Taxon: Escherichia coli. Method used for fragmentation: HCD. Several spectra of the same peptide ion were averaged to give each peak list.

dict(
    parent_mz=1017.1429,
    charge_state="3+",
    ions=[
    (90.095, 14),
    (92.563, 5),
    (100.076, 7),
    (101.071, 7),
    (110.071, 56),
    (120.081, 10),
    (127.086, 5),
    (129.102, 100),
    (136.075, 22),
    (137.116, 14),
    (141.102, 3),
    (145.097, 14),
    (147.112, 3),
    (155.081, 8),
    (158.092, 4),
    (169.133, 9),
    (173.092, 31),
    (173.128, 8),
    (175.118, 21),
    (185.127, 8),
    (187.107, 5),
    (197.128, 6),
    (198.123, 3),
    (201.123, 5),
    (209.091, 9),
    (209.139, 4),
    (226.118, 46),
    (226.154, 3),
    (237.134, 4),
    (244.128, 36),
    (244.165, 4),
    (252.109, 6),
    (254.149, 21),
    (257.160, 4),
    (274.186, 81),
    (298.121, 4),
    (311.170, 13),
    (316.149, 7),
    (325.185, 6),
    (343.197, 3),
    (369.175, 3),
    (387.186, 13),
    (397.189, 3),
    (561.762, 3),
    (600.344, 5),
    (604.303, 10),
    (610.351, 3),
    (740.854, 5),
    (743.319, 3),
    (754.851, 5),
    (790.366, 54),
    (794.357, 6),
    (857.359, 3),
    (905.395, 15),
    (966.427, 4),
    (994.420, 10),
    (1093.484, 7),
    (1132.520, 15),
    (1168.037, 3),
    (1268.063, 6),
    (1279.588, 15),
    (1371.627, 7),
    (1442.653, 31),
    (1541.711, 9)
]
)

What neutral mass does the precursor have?
3048.407 Da, calculated as (m/z − 1.00728) × 3.

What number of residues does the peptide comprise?
Peptide length = 27 residues.

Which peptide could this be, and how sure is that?
ATVDKPCPVNMTNHVYFNLDGEQSDVR - 0.99

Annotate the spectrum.
- 175.12: y1 +R
- 274.19: y2 +V
- 604.30: y5 +QSD
- 790.37: y7 +GE
- 905.40: y8 +D
- 1132.52: y10 +NL
- 1279.59: y11 +F
- 1442.65: y12 +Y
- 1541.71: y13 +V
- 1168.04: y20^2
- 1268.06: y22^2 +PC
- 173.09: b2 +AT
- 387.19: b4 +VD
- 1371.63: b13
- 754.85: b14^2 +H
- 158.09: y1-NH3
- 257.16: y2-NH3
- 155.08: b2-H2O
- 254.15: b3-H2O
- 369.18: b4-H2O
- 145.10: a2
- 244.17: a3
- 169.13: internal PV-CO
- 173.13: internal TV-CO
- 197.13: internal PV
- 201.12: internal TV
- 209.14: internal HV-CO
- 226.15: internal KP
- 237.13: internal HV
- 244.13: internal DK
- 252.11: internal NH
- 298.12: internal PCP
- 311.17: internal PVN
- 316.15: internal TVD
- 343.20: internal VDK
- 397.19: internal PCPV
- 101.07: immonium Q
- 110.07: immonium H
- 120.08: immonium F
- 136.08: immonium Y

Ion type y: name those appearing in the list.
y1, y2, y5, y7, y8, y10, y11, y12, y13, y20 and y22.

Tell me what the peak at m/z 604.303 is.
m/z 604.303 is assigned as y5, that is, the last 5 residues (QSDVR), charge 1+.